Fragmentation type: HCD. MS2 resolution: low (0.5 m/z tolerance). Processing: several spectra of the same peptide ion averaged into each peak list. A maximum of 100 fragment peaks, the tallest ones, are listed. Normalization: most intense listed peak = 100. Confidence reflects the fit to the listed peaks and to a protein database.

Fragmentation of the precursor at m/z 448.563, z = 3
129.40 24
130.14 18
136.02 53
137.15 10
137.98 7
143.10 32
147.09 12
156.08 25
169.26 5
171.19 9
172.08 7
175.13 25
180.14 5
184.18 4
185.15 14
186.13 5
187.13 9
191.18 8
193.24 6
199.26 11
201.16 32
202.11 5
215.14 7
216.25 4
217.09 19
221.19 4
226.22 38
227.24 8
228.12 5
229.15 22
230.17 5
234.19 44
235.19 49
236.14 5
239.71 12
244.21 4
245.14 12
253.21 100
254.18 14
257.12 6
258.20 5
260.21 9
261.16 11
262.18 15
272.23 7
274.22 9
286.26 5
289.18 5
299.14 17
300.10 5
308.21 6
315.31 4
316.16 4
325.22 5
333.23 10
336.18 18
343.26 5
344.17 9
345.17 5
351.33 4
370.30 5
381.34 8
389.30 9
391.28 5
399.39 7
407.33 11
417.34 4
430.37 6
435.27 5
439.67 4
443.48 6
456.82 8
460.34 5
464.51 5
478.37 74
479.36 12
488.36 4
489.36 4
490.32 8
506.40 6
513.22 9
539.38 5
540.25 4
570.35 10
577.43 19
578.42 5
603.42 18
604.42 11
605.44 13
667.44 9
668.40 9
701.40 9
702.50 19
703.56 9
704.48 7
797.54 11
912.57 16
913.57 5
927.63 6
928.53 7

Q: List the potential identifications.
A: {"NFAVDGYVPKPH": 0.99}

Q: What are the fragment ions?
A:
136.02 → imm. Y
156.08 → y1
234.19 → a2
235.19 → y2-H2O
239.71 → y4 2+
244.21 → b2-H2O
245.14 → b2-NH3
253.21 → y2
262.18 → b2
333.23 → b3
381.34 → y3
399.39 → y7 2+
456.82 → y8 2+
460.34 → y4-H2O
478.37 → y4
479.36 → y4 isotope
506.40 → y9 2+
577.43 → y5
578.42 → y5 isotope
797.54 → y7
912.57 → y8
913.57 → y8 isotope

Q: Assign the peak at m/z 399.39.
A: Identity of m/z 399.39: y7 2+ - the last 7 residues (GYVPKPH), charge 2+.

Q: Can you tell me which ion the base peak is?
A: The signal at m/z 253.21 corresponds to y2, namely the last 2 residues (PH), charge 1+.

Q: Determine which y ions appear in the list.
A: y1, y2, y3, y4, y5, y7, y8 and y9.